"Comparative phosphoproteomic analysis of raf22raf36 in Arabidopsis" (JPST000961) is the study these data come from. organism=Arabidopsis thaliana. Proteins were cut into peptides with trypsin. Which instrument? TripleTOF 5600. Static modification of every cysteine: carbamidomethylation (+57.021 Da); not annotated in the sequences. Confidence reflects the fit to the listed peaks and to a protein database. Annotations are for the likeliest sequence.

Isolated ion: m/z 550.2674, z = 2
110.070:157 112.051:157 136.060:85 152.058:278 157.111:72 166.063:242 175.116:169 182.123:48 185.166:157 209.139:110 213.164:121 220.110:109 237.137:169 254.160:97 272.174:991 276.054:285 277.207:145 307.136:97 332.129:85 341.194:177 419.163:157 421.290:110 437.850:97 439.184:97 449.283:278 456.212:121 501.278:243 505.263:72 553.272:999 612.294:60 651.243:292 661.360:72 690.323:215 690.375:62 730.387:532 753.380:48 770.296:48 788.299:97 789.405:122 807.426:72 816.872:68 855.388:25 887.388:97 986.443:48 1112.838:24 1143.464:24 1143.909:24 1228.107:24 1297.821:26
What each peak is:
imm(H): 110.07
y1: 175.12
a2: 185.17
y2-H2O: 254.16
y2: 272.17
y3-H3PO4: 341.19
a4: 421.29
b4: 449.28
y4-H3PO4: 456.21
parent-H3PO4^2: 501.28
y5-H3PO4: 553.27
y5: 651.24
b6: 661.36
y6-H3PO4: 690.32
b7-H3PO4: 730.39
y6-H2O: 770.30
y6: 788.30
y7-H3PO4: 789.41
y7: 887.39
y8: 986.44
Ranked matches:
* IVVHPDS(+79.97)PR (0.99)
PTMs: phosphorylation on S7
Chemical formula: C45H75N14O16P
Error: -1.9 ppm
Matched intensity: 64%
Order not shown by the fragments: P5-D6